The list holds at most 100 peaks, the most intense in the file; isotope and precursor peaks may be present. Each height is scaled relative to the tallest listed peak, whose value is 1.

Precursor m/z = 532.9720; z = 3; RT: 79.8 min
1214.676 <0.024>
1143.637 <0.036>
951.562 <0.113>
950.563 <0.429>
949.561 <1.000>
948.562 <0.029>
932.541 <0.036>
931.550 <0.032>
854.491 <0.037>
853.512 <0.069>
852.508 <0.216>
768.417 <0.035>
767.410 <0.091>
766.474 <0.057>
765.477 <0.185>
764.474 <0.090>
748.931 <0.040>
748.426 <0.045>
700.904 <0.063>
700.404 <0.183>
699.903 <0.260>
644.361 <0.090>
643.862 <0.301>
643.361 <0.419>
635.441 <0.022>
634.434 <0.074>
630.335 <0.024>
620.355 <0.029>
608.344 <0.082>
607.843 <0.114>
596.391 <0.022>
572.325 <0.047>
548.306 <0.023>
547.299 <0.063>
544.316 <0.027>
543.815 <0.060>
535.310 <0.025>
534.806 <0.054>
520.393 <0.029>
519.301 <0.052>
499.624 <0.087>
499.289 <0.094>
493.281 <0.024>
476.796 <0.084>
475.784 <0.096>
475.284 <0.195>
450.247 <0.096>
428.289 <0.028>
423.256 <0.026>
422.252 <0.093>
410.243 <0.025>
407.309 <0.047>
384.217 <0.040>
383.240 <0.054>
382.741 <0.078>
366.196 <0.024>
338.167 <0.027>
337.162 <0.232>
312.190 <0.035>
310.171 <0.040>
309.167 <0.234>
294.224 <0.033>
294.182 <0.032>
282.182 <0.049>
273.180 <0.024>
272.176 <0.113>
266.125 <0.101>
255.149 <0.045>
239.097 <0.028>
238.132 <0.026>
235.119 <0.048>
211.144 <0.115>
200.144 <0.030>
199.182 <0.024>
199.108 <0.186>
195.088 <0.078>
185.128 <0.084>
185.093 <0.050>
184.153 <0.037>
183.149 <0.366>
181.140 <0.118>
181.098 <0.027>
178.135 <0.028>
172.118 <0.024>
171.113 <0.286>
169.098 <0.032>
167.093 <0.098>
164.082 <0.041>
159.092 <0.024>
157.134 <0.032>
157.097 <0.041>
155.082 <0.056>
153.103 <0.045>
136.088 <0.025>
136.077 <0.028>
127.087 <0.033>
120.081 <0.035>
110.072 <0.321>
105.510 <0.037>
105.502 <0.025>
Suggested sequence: TPIAAGHPSMNLLLR(+6) - secure
Theoretical neutral mass: 1595.8913 Da
Matched intensity: 79%
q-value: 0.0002
From protein: Isocitrate dehydrogenase [NAD] subunit alpha, mitochondrial (IDH3A, P50213)
Residues: 101-115
Residues the ladder does not order: none
Interpreted peaks: imm(H) at 110.07, int(PS-CO) at 157.10, int(IA-CO) at 157.13, int(GH-CO) at 167.09, a2 at 171.11, a2 M+1 at 172.12, b2-H2O at 181.10, y1 at 181.14, int(PI-CO) at 183.15, int(PI-CO) M+1 at 184.15, int(PS) at 185.09, int(IA) at 185.13, int(GH) at 195.09, b2 at 199.11, int(PI) at 211.14, int(HP) at 235.12, int(AGH) at 266.13, int(PIA) at 282.18, b3-H2O at 294.18, y2 at 294.22, b3 at 312.19, int(AAGH) at 337.16, int(AAGH) M+1 at 338.17, y3 at 407.31, int(PIAAG) at 410.24, y8++ at 475.28, y8++ M+1 at 475.78, b6-H2O at 493.28, y14+++ at 499.29, y14+++ M+1 at 499.62, y4 at 520.39, y9-H2O++ at 534.81, y9-H2O++ M+1 at 535.31, y9++ at 543.82, y9++ M+1 at 544.32, int(PIAAGH) at 547.30, int(PIAAGH) M+1 at 548.31, y10++ at 572.33, y11++ at 607.84, y11++ M+1 at 608.34, b7-H2O at 630.34, y5 at 634.43, y5 M+1 at 635.44, y12++ at 643.36, y12++ M+1 at 643.86, y12++ M+2 at 644.36, y13++ at 699.90, y13++ M+1 at 700.40, y13++ M+2 at 700.90, y14++ at 748.43, y14++ M+1 at 748.93, y6 at 765.48, y6 M+1 at 766.47, y7 at 852.51, y7 M+1 at 853.51, y8-H2O at 931.55, y8-NH3 at 932.54, y8 at 949.56, y8 M+1 at 950.56, y8 M+2 at 951.56, y10 at 1143.64, y11 at 1214.68

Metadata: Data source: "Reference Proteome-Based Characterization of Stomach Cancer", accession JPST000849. This one is from Homo sapiens. Experimental condition: strain: SNU-1; material: cells; health: stomach cancer; fraction: fraction 7. Protease for the digest: trypsin. Instrument and fragmentation method: Q Exactive, HCD.